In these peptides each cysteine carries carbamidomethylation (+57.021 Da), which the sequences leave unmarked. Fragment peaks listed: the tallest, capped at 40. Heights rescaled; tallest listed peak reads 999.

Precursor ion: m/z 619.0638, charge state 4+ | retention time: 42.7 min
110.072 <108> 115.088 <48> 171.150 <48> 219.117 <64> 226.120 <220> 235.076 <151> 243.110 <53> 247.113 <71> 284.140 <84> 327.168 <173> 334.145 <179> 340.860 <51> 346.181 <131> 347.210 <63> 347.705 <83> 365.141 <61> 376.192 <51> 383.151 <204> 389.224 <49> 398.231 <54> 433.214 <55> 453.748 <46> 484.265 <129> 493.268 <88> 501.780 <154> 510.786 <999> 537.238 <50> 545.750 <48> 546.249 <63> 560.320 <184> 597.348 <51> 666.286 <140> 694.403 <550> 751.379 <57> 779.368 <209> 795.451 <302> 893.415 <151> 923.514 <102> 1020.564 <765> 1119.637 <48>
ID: MNHPWINQSM(ox)VVPQTPLHTAR (0.99)
Theoretical neutral mass: 2472.2155 Da; Error: +4.3 ppm; Explained intensity: 95%; Bond coverage: 12 of 20; Protein match: MAP kinase-activated protein kinase 3 (MAPKAPK3, Q16644); Residues: 299-319; Stretches of unproven order: M1-H3, P4-W5, Q8-V11, T19-R21
Assignments:
ion	m/z
immonium H	110.072
int M(ox)V-CO	219.117
int PQ	226.120
int SM(ox)	235.076
int NQ	243.110
int M(ox)V	247.113
int PW	284.140
int PQT	327.168
int SM(ox)V	334.145
y9+++	340.860
int M(ox)VV	346.181
y3	347.210
y6++	347.705
b3-H2O	365.141
b3	383.151
y7-H2O++	389.224
y7++	398.231
int SM(ox)VV	433.214
y8-NH3++	453.748
y4	484.265
y9-H2O++	501.780
y9++	510.786
b9-H2O++	545.750
b9-H2O++ iso1	546.249
y10++	560.320
y5	597.348
b5	666.286
y6	694.403
a6	751.379
b6	779.368
y7	795.451
b7	893.415
y8	923.514
y9	1020.564
y10	1119.637

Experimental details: Sample species: Homo sapiens. Note that fragmentation was by HCD.